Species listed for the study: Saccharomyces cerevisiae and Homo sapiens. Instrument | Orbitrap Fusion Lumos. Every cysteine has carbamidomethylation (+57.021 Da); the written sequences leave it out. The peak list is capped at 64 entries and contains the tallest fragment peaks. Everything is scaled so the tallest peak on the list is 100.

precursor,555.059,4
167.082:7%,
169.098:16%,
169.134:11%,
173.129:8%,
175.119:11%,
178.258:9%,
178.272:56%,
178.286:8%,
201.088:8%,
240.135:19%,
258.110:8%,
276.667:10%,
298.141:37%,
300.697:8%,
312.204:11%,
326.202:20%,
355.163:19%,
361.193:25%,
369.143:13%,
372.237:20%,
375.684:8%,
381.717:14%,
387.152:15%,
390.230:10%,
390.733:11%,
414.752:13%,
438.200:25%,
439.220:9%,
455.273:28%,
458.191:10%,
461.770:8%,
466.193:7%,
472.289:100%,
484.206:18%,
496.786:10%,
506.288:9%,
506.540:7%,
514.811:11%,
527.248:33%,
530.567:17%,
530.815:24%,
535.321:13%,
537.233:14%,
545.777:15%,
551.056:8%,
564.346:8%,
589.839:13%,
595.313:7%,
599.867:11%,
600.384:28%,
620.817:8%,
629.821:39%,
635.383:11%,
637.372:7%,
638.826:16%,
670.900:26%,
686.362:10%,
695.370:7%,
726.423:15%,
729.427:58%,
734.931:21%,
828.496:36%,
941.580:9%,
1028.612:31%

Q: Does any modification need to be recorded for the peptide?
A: Yes, the peptide bears phosphorylation on T4.

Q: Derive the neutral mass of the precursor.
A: 2216.207 Da, the result of (m/z minus 1.00728) times 4.

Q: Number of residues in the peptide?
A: Its length is 20 residues.

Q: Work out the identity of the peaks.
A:
  175.119 y1
  472.289 y4
  600.384 y5
  300.697 y5²⁺
  729.427 y6
  828.496 y7
  414.752 y7²⁺
  941.580 y8
  1028.612 y9
  514.811 y9²⁺
  564.346 y10²⁺
  599.867 y11²⁺
  635.383 y12²⁺
  670.900 y13²⁺
  734.931 y14²⁺
  372.237 b3
  439.220 b7²⁺
  545.777 b10²⁺
  595.313 b11²⁺
  638.826 b12²⁺
  695.370 b13²⁺
  726.423 y14-NH3²⁺
  455.273 b4-H3PO4
  276.667 b5-H3PO4²⁺
  326.202 b6-H3PO4²⁺
  390.230 b7-H3PO4²⁺
  496.786 b10-H3PO4²⁺
  589.839 b12-H3PO4²⁺
  629.821 b12-H2O²⁺
  686.362 b13-H2O²⁺
  530.567 prec-H3PO4⁴⁺
  530.815 prec-H3PO4⁴⁺ iso1

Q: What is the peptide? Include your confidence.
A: RSKT[+79.9663]PVQAAAVSIVEKPVTR
Assignment confidence: probable
Also possible: RS[+79.9663]KTPVQAAAVSIVEKPVTR [outside chance]
The site of the modification is ambiguous.

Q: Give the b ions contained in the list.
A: b3, b7, b10, b11, b12 and b13.

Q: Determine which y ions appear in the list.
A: y1, y4, y5, y6, y7, y8, y9, y10, y11, y12, y13 and y14.